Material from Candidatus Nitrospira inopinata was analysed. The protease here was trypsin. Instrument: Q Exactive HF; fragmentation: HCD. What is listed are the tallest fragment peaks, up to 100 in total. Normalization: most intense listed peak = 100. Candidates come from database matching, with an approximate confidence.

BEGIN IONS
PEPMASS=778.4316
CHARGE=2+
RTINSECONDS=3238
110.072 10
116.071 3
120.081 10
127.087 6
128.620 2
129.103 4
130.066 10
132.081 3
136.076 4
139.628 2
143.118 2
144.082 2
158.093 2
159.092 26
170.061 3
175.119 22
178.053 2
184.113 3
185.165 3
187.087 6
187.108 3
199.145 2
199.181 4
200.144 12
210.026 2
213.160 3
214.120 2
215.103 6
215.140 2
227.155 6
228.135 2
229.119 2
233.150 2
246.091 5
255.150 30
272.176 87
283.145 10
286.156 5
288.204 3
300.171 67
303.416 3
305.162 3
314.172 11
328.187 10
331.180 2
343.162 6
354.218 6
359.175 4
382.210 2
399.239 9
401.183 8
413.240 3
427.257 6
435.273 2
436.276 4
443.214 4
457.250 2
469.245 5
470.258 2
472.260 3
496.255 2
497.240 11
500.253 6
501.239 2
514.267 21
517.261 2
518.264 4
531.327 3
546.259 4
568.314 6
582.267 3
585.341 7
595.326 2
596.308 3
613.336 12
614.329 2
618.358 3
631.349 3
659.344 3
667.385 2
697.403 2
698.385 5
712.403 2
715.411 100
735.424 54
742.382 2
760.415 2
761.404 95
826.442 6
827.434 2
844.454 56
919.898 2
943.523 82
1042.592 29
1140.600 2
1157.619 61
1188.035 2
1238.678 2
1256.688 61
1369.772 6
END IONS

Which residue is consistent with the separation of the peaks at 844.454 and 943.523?
A difference of 99.069 is observed; it matches valine (V), residue mass 99.068.

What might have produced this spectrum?
WLVDVVEPSGSVLR [0.99]

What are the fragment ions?
158.093 is y1-17, 159.092 is Imm-W, 175.119 is y1, 185.165 is int. LV-28, 187.108 is int. SV, 199.145 is int. VV, 213.160 is int. LV, 215.103 is int. VD, 229.119 is int. VE, 272.176 is a2, 288.204 is y2, 300.171 is b2, 314.172 is int. VDV, 328.187 is int. LVD, 399.239 is b3, 413.240 is int. VDVV, 427.257 is int. LVDV, 443.214 is int. DVVE, 496.255 is b4-18, 514.267 is b4, 531.327 is y5, 585.341 is a5, 595.326 is b5-18, 613.336 is b5, 618.358 is y6, 697.403 is y7-18, 698.385 is y7-17, 712.403 is b6, 715.411 is y7, 826.442 is y8-18, 827.434 is y8-17, 844.454 is y8, 943.523 is y9, 1042.592 is y10, 1140.600 is y11-17, 1157.619 is y11, 1238.678 is y12-18, 1256.688 is y12, 1369.772 is y13